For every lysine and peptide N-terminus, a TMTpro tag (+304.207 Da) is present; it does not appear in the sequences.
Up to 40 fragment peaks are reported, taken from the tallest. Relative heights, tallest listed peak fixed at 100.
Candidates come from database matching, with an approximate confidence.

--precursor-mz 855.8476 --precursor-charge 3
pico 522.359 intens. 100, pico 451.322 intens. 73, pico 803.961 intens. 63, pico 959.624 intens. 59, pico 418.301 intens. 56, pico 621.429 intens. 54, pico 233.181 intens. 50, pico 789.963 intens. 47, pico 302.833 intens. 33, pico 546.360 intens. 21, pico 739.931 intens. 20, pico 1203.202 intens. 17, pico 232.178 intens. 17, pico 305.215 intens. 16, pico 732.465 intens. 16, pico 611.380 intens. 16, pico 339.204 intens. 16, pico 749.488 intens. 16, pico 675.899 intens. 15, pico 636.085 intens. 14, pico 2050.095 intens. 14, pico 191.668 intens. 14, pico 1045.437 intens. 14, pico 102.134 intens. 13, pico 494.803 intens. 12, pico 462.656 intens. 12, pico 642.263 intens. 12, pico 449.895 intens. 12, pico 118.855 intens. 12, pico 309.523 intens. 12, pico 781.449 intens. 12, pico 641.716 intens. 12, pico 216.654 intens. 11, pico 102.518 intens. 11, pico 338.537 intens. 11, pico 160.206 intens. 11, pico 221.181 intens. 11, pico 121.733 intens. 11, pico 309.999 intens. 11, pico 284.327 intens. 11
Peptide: LQGGKEEQQPLQVAK
How sure: 99%
Not ruled out: n/a
Mods: only the fixed ones
Formula: C95[13C]21H196N24[15N]6O33
Calculated monoisotopic mass: 2564.5108 Da
Precursor mass error: +4.0 ppm
Explained intensity: 56%
Bonds covered: 10 of 14
Taxon: Mus musculus
Precursor neutral mass: 2564.521 Da
Residues the ladder does not order: G3-E6, P10-L11
Labelled peaks:
mz,ion
522.359,y2
451.322,y1
803.961,b9(2+)
959.624,y6
418.301,b1
621.429,y3
546.360,b2
739.931,b8(2+)
305.215,intact tag
732.465,y4-NH3
611.380,b6(2+)
339.204,QPL internal
749.488,y4
675.899,b7(2+)

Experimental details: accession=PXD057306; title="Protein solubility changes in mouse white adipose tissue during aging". Sample source (organism): Mus musculus. Experimental condition: run type: fraction series; material: white adipose tissue; fraction: basic pH reverse phase fraction 34. Protease for the digest: trypsin. The fragmentation method was HCD, and the measurements were made on Q Exactive HF.